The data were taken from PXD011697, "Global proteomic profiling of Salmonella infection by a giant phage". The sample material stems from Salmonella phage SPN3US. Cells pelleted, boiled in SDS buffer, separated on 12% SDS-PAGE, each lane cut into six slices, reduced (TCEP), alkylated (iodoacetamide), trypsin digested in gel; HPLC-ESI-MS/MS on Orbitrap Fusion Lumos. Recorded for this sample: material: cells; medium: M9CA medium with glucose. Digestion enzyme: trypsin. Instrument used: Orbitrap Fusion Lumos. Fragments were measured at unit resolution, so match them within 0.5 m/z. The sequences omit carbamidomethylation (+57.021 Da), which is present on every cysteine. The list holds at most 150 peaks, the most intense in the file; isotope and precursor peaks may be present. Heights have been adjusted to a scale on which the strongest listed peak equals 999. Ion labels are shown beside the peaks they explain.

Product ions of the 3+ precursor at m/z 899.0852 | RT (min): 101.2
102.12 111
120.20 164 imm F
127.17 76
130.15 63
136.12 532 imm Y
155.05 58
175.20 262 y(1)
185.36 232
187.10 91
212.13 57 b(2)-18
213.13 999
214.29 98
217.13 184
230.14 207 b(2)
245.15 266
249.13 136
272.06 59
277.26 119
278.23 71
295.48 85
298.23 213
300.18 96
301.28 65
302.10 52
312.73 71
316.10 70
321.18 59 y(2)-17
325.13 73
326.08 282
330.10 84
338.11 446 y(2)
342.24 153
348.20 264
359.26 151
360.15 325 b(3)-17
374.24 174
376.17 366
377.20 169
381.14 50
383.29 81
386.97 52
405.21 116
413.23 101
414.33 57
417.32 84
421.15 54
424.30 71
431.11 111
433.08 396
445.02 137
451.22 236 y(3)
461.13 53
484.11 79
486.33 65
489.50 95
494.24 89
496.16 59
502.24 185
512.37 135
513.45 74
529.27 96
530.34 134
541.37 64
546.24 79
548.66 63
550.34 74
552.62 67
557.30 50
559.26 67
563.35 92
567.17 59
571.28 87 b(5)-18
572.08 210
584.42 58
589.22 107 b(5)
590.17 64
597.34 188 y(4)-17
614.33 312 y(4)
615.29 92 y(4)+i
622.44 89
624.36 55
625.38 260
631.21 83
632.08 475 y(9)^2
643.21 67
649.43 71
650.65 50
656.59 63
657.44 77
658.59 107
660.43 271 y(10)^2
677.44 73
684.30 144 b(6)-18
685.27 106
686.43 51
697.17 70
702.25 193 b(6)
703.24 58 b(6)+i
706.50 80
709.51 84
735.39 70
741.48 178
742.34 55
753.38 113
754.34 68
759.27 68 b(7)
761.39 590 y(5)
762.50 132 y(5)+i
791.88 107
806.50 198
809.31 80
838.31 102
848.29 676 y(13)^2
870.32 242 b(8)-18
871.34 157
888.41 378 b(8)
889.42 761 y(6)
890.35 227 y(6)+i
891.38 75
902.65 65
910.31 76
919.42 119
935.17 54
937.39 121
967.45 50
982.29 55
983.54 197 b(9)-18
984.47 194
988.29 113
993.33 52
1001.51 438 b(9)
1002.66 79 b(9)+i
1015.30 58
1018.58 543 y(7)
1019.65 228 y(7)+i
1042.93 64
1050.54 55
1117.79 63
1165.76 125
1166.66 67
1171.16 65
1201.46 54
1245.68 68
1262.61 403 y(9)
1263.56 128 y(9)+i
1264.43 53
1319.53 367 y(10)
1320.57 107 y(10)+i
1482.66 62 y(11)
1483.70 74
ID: QTM[Oxidation]PDIGELPDYGPFEQFYLYR [high]
Mods: oxidation on M3
Formula: C125H175N27O38S
Error: +1.0 ppm
Bond coverage: 16 of 21
From protein: Putative tail sheath protein (SPN3US_0256, G5DEZ9)
Protein positions: 283-304
Observed mass: 2694.234 Da
Residues the ladder does not order: Q1-T2, M3-D5, P10-D11, P14-F15